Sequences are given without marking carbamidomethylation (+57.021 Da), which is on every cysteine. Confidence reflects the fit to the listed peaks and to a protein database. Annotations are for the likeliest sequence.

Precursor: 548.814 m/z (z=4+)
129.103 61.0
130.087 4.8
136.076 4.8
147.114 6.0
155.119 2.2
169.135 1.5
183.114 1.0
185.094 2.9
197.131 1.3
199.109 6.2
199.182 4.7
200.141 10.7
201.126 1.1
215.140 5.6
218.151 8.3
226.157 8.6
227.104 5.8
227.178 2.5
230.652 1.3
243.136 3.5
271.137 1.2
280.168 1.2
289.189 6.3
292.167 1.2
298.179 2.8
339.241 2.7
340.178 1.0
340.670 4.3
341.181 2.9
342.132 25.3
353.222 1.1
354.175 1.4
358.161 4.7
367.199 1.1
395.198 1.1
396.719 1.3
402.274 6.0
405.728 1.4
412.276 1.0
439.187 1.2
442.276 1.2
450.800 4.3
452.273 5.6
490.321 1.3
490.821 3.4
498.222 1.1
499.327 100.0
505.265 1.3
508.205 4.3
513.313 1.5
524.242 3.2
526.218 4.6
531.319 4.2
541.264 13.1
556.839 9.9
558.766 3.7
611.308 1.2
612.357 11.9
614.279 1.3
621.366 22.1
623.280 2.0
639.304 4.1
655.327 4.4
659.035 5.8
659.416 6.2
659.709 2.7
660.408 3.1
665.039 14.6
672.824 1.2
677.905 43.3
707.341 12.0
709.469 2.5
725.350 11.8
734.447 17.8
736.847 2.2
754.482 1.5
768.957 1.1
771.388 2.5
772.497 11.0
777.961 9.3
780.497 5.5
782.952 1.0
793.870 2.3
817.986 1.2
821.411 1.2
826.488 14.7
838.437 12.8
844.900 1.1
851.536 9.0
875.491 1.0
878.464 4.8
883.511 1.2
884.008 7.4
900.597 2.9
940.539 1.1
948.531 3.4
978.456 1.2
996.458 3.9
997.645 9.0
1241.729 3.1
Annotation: y1 = 147.114 | y2 = 218.151 | y3 = 289.189 | y4 = 402.274 | y5 = 531.319 | y6 = 659.416 | y7 = 772.497 | y8 = 900.597 | y8 2+ = 450.800 | y9 = 997.645 | y9 2+ = 499.327 | y10 2+ = 556.839 | y11 = 1241.729 | y11 2+ = 621.366 | y12 2+ = 677.905 | y12 3+ = 452.273 | y13 2+ = 734.447 | y14 2+ = 777.961 | y15 2+ = 826.488 | y16 2+ = 884.008 | y17 2+ = 948.531 | y18 3+ = 665.039 | b2 = 200.141 | b5 = 541.264 | b5 2+ = 271.137 | b7 = 725.350 | b8 = 838.437 | b18 3+ = 659.035 | y1-H2O = 129.103 | y1-NH3 = 130.087 | y2-NH3 = 201.126 | y5-H2O = 513.313 | y7-H2O = 754.482 | y9-H2O 2+ = 490.321 | y11-H2O 2+ = 612.357 | y14-H2O 2+ = 768.957 | y16-NH3 2+ = 875.491 | b2-NH3 = 183.114 | b3-NH3 = 280.168 | b5-NH3 = 524.242 | b7-H2O = 707.341 | b7-H2O 2+ = 354.175 | b8-NH3 = 821.411 | internal PS = 185.094 | internal PE-CO = 199.109 | internal LL-CO = 199.182 | internal LE-CO = 215.140 | internal KP = 226.157 | internal PE = 227.104 | internal LL = 227.178 | internal LE = 243.136 | internal PSL = 298.179 | internal PKI = 339.241 | internal PED = 342.132 | internal LED = 358.161 | internal PEDP = 439.187 | internal PEDPS = 526.218 | internal PEDPSL = 639.304 | internal PKIKEI = 709.469
Proposed sequence: AKPEDPSLLEDPKIKEIAAK [secure, 99%]
Modified residues: none
Chemical formula: C98H166N24O32
Bond coverage: 18 of 19
Stretches of unproven order: A1-K2

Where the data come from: The analysed material came from Homo sapiens. Tandem mass spectra were obtained by HCD.